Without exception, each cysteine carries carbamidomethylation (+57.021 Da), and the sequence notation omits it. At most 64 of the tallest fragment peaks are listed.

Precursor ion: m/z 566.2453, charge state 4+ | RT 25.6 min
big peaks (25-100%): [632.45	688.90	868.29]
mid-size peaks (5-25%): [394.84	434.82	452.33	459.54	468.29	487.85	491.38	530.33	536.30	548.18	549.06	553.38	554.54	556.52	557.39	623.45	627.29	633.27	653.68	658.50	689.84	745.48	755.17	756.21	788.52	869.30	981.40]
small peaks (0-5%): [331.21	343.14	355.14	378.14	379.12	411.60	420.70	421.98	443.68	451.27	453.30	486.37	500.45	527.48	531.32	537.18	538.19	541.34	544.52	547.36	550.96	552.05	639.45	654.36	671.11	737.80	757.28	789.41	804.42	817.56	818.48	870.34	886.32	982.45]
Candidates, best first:
* E[+14.0157]CCHGDLLECADDRADLAK	70%
* ECCHGD[+14.0157]LLECADDRADLAK	15%
These differ only in where the modification sits.
Ions assigned for the first candidate: 331.21 [y3], 788.52 [y7], 394.84 [y7(2+)], 452.33 [y8(2+)], 487.85 [y9(2+)], 632.45 [y11(2+)], 688.90 [y12(2+)], 459.54 [y12(3+)], 886.32 [b7], 623.45 [y11-H2O(2+)], 755.17 [b6-H2O], 868.29 [b7-H2O], 981.40 [b8-H2O], 756.21 [b6-H2O M+1], 789.41 [y7 M+1], 869.30 [b7-H2O M+1], 982.45 [b8-H2O M+1]

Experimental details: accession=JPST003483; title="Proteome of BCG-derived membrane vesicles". The sample was sourced from Mycobacterium tuberculosis variant bovis BCG. enzyme=trypsin. The experiment used LTQ Orbitrap Velos Pro as its mass spectrometer. The fragment scans are low resolution (about ±0.5 m/z).